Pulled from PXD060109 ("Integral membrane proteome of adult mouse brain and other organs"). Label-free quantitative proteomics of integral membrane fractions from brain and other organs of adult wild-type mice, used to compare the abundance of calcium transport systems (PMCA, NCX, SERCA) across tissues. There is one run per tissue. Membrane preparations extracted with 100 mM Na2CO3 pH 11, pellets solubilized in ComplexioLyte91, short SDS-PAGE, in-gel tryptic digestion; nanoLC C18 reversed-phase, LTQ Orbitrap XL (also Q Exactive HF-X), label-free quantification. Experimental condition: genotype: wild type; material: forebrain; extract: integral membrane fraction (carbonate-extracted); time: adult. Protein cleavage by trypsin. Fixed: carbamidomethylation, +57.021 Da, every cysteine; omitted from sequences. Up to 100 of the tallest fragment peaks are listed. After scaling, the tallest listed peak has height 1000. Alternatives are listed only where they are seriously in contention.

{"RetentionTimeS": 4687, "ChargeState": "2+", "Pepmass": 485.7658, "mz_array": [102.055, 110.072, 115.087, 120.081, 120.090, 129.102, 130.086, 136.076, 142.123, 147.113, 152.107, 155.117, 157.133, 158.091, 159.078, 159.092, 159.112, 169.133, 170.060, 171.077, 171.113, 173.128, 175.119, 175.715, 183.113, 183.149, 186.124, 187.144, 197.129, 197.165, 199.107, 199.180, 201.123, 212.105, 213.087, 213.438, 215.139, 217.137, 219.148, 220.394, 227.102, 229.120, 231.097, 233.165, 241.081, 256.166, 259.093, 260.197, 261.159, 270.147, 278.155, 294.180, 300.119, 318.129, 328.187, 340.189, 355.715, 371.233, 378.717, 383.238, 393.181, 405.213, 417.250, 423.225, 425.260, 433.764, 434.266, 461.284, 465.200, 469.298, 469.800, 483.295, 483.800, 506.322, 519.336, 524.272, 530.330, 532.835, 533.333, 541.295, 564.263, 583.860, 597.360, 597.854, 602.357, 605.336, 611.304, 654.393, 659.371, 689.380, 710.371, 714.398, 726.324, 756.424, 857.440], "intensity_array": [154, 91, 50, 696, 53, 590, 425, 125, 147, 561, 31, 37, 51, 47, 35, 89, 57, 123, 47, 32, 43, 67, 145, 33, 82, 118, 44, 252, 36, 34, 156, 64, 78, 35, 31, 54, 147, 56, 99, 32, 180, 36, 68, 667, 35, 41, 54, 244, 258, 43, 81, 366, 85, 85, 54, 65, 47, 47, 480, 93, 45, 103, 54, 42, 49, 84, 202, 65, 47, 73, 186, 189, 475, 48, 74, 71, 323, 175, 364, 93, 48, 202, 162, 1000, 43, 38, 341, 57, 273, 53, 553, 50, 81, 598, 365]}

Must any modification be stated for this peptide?
No, none to report.

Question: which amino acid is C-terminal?
Lysine (K).

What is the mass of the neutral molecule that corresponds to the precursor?
By the relation M = (m/z − 1.00728) × 2, M is 969.517 Da.

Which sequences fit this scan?
IFVSTEFK
Assignment confidence: 99%

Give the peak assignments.
Imm-E 102.055; Imm-F 120.081; y1-H2O 129.102; y1-NH3 130.086; y1 147.113; a2 233.165; b2 261.159; y2 294.180; STE-H2O internal 300.119; STE internal 318.129; y3-H2O 405.213; y3 423.225; STEF internal 465.200; y4 524.272; y5 611.304; y6 710.371; y7 857.440

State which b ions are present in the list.
b2.

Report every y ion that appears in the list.
y1, y2, y3, y4, y5, y6 and y7.